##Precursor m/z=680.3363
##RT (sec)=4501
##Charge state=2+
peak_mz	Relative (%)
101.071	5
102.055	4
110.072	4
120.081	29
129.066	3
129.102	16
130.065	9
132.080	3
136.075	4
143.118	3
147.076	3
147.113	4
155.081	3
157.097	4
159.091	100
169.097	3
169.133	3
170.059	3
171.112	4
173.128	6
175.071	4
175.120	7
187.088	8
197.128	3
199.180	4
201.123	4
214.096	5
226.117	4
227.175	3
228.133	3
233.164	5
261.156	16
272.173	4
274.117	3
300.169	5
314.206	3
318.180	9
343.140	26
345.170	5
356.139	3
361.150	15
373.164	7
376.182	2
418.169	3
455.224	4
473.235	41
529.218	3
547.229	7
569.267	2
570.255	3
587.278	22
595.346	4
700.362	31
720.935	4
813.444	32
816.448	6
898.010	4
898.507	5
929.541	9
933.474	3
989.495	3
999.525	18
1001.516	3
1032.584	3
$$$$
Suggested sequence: SSWWIINPDGGK
Match confidence: 99%
Mods: none; Formula: C63H90N16O18; Monoisotopic mass: 1358.6619 Da; Precursor error: -2.8 ppm; Cleavages seen: 9 of 11; Source protein: Forkhead box protein O3 (FOXO3, O43524)
Matched peaks: y1-H2O at 129.102, a2 at 147.076, y1 at 147.113, imm W at 159.091, b2 at 175.071, internal-II-CO at 199.180, internal-II at 227.175, internal-IN at 228.133, y3 at 261.156, internal-WI-CO at 272.173, internal-SW at 274.117, internal-WI at 300.169, b3-H2O at 343.140, internal-WW-CO at 345.170, b3 at 361.150, internal-WW at 373.164, y4 at 376.182, y5-H2O at 455.224, y5 at 473.235, b4-H2O at 529.218, b4 at 547.229, y6-H2O at 569.267, y6-NH3 at 570.255, y6 at 587.278, y7 at 700.362, y8 at 813.444, y9 at 999.525

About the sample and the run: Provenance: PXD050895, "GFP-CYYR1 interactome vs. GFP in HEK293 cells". The sample analysed here came from Homo sapiens. Sample details: strain: HEK293; material: cell lysate; extract: GFP-Trap affinity pull-down. Protein digestion was performed with trypsin. Fragmentation by HCD; spectra measured on Q Exactive HF-X.